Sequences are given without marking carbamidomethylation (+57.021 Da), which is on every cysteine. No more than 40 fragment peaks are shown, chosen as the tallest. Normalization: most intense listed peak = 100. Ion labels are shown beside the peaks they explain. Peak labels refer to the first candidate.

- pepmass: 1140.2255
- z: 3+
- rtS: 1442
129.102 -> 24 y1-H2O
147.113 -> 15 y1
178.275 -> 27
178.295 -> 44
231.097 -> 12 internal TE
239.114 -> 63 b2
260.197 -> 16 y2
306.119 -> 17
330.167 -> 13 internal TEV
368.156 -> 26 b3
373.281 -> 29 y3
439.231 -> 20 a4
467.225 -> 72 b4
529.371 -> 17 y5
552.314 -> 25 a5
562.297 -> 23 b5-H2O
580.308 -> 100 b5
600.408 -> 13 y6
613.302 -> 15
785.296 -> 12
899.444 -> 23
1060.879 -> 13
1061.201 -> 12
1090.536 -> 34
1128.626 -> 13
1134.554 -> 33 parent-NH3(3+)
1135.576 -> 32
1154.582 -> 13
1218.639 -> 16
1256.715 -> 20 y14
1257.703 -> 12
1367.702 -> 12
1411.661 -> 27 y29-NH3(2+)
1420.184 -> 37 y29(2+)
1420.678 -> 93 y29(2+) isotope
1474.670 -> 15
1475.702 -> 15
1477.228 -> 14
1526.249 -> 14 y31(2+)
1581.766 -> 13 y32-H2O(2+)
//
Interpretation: HTEVLPAEEENDSLGTESSHGAGALESAAGVLIK [strong]
Modified residues: none
Monoisotopic mass: 3417.6536 Da
Precursor error: +0.3 ppm
Taxon: Mus musculus
Observed mass: 3417.655 Da

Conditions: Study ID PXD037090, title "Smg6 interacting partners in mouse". The sample was prepared from Mus musculus. Recorded for this sample: material: chromatoid body from testis; genotype: Smg6 germ-cell conditional knockout (Ngn3-Cre); extract: DDX4 immunoprecipitation (chromatoid body isolation). Peptides were generated by digestion with trypsin. Spectra from LTQ Orbitrap Elite, fragmentation method HCD.